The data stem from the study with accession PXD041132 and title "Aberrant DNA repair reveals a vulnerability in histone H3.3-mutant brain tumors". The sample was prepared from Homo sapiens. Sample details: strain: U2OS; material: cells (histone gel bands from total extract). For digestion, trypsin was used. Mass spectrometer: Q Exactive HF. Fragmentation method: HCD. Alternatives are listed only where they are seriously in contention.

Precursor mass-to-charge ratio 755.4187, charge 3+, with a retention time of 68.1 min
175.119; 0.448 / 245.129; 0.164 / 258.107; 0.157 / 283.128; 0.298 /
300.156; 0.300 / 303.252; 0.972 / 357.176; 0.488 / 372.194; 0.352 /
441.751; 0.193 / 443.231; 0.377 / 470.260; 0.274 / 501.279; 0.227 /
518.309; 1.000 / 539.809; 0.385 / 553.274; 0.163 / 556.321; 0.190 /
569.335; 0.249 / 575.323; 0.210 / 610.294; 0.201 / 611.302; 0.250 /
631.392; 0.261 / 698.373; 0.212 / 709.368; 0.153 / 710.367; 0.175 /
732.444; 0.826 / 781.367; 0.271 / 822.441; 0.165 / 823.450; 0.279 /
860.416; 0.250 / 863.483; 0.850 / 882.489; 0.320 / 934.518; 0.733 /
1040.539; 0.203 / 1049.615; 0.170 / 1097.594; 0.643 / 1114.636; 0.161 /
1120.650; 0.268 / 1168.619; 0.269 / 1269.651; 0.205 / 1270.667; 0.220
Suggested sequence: DK[Propionyl]GLVEK[Propionyl]LTAYAMTIPFVR 90%
Elemental formula: C105H170N24O29S
Bond coverage: 15 of 18
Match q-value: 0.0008
Taxon: Homo sapiens
Fragment assignments: y1 at 175.119; y4 at 518.309; y5 at 631.392; y6 at 732.444; y7 at 863.483; y8 at 934.518; y9 at 1097.594; y10 at 1168.619; y11 at 1269.651; b2 at 300.156; b3 at 357.176; b4 at 470.260; b5 at 569.335; b6 at 698.373; b7 at 882.489; b7^2+ at 441.751; y4-NH3 at 501.279; b2-NH3 at 283.128; b9-H2O^2+ at 539.809; b10-H2O^2+ at 575.323; internal-PF at 245.129; internal-MTIP at 443.231